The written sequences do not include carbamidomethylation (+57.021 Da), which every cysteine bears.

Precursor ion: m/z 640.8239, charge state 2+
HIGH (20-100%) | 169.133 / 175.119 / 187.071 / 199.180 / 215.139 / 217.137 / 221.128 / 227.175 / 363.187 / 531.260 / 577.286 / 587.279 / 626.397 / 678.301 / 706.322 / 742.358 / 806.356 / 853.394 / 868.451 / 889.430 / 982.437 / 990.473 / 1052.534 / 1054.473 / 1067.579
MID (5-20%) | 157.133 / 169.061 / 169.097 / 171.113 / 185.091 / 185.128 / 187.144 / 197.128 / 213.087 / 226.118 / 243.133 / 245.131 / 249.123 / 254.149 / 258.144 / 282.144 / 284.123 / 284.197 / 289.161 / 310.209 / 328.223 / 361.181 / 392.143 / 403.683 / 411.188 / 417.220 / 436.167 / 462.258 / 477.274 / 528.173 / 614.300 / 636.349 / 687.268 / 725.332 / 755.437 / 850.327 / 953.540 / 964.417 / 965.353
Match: IITFQM[Oxidation]NQNR (very strong, 99%)
Calculated mass: 1279.6343 Da | Precursor error: -0.8 ppm | Cleavages seen: 8 of 9 | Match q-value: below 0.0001 | Precursor neutral mass: 1279.633 Da | Stretches of unproven order: none
Annotation:
y1 175.119
y2 289.161
y3 417.220
y4 531.260
y5 678.301
y6 806.356
y6++ 403.683
y8 1054.473
b2 227.175
b3 328.223
y5-CH4SO 614.300
y6-CH4SO 742.358
y7-CH4SO 889.430
y8-CH4SO 990.473
b3-H2O 310.209
a2 199.180
Apparently also in the isolation window: EGLEFEDVSEK [z=2] - b2 187.071, y3 363.187, y4 462.258, y5 577.286, y6 706.322, y7 853.394, y8 982.437

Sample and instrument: The study covers Alteromonas macleodii and Ruegeria pomeroyi DSS-3. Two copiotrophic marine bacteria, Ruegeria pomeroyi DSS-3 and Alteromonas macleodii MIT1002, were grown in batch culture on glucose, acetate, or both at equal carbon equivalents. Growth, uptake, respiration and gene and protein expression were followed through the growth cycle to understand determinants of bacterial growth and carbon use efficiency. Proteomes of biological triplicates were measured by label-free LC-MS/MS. Recorded for this sample: strain: DSS-3; material: cells; medium: acetate. Proteolytic enzyme: trypsin. Instrument for these spectra: Orbitrap Fusion.